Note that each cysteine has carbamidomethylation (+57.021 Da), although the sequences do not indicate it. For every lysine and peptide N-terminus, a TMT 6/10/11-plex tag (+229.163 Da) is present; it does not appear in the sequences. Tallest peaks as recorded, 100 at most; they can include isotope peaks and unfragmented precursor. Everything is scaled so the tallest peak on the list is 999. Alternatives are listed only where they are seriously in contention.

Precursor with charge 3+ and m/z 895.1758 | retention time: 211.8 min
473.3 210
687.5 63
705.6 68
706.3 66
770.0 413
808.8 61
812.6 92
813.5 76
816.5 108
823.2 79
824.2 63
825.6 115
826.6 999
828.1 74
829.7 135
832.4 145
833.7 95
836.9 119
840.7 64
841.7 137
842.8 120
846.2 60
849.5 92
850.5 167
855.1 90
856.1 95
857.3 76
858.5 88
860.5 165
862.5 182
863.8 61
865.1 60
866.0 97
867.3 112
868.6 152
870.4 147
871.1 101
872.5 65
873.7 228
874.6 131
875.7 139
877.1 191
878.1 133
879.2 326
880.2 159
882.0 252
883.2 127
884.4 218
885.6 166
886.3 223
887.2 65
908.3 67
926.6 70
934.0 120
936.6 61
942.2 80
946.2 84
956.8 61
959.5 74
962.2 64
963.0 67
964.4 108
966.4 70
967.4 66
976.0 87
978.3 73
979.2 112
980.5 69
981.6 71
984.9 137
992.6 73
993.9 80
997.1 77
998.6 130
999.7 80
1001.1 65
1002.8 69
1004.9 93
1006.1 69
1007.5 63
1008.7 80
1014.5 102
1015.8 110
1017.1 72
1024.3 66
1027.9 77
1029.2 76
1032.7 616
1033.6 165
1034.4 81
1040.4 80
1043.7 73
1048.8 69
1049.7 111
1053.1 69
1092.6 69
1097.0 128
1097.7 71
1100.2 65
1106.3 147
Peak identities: 687.5 = y4+ | 870.4 = b6+ | 770.0 = b12++ | 826.6 = b13++ +I | 1049.7 = b17++ | 816.5 = y5-H2O+ | 473.3 = y2+ or b3+ | 1032.7 = y7+ or y16++ | 1106.3 = y17++ or b18++
Shortlist:
  SVGFHLPSQEVQIPTFTIPK (secure)
Modified residues: only the fixed ones
Formula: C120[13C]8H201N27[15N]2O33
Monoisotopic mass: 2682.5151 Da
Precursor error: -3.5 ppm
Share of listed intensity explained: 23%
Bonds covered: 5 of 19
Species: Rattus norvegicus
Neutral mass: 2682.506 Da

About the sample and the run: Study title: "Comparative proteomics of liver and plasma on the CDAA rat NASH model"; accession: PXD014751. Organism: Rattus norvegicus. Sample conditions: strain: Han Wistar (RjHan:WI); time: 12 weeks on diet; diet: CDAA and CSAA animals mixed in one TMT plex. The peptides come from proteins digested with trypsin. Fragmentation was carried out by CID, with Orbitrap Fusion Lumos as the instrument. Fragment tolerance: 0.5 m/z.